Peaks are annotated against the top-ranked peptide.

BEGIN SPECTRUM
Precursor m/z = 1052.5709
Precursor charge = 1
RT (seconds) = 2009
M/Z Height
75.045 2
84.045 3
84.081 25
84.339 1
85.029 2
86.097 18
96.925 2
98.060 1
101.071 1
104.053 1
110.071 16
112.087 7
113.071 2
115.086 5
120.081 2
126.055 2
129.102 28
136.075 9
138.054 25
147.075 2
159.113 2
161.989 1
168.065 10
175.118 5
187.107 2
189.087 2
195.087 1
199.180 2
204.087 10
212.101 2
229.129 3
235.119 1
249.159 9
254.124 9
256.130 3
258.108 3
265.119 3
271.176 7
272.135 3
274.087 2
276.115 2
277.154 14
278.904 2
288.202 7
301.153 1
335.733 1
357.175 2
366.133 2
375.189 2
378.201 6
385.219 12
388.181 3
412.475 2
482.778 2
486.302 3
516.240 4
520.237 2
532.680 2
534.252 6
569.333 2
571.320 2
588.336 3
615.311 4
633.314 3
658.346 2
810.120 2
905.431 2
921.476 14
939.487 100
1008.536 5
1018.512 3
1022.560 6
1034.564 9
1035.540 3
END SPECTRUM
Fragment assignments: 288.202 (y2); 939.487 (y8); 277.154 (b2); 378.201 (b3); 921.476 (b8); 571.320 (y5-NH3); 658.346 (y6-NH3); 534.252 (b5-H2O); 249.159 (a2); 1034.564 (precursor-H2O); 1035.540 (precursor-NH3); 159.113 (internal SV-CO); 187.107 (internal SV); 189.087 (internal TS); 265.119 (internal YT); 375.189 (internal TSSV); 388.181 (internal SSVN); 86.097 (imm(L/I)); 112.087 (imm(R-NH3)); 136.075 (imm(Y))
Peptide: IYTSSVNRL
Estimated confidence: 99%
Other contenders: none
Mods: none | Chemical formula: C46H77N13O15 | Precursor mass error: -2.5 ppm | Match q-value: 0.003 | Protein: Coatomer subunit beta' (COPB2, P35606) | Neutral mass: 1051.564 Da | Order not shown by the fragments: S4-N7

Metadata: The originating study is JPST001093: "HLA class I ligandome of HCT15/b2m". Source species: Homo sapiens. The experiment did not involve protease digestion of the sample. The peptides were measured on Q Exactive.